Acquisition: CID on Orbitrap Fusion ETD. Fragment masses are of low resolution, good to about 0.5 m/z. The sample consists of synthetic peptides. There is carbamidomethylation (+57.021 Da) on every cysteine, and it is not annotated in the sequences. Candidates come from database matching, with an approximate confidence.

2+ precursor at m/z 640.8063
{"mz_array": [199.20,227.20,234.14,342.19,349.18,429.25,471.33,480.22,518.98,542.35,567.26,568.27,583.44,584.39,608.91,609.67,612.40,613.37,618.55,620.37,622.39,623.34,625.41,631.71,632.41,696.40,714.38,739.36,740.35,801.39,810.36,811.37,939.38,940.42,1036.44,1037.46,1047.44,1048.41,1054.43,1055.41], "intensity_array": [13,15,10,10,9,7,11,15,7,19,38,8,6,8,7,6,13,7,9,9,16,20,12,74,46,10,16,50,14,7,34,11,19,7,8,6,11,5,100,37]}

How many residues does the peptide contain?
12 residues in total.

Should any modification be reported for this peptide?
No modifications to list.

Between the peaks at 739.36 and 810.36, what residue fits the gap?
The difference is 71.00, which corresponds to alanine (A), residue mass 71.04.

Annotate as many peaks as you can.
y2 +SK (234.14), y3 +D (349.18), y4 +M (480.22), y5 +S (567.26), y7 +TA (739.36), y8 +A (810.36), y9 +E (939.38), y10 +D (1054.43), y11(2+) +L (584.39), b2 +LL (227.20), b3 +D (342.19), b4 +E (471.33), b5 +A (542.35), b7 +TA (714.38), b8 +S (801.39), b10 +MD (1047.44), y6-H2O (620.37), y10-H2O (1036.44), b6-H2O (625.41), b7-H2O (696.40), a2 (199.20), precursor-H2O(2+) (631.71), y5 isotope (568.27), y7 isotope (740.35), y8 isotope (811.37), y9 isotope (940.42), b10 isotope (1048.41), y10 isotope (1055.41)

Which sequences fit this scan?
LLDEATASMDSK
How sure: confident

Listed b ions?
b2, b3, b4, b5, b7, b8 and b10.

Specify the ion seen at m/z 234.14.
m/z 234.14 is assigned as y2, that is, the last 2 residues (SK), charge 1+.

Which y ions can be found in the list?
y2, y3, y4, y5, y7, y8, y9, y10 and y11.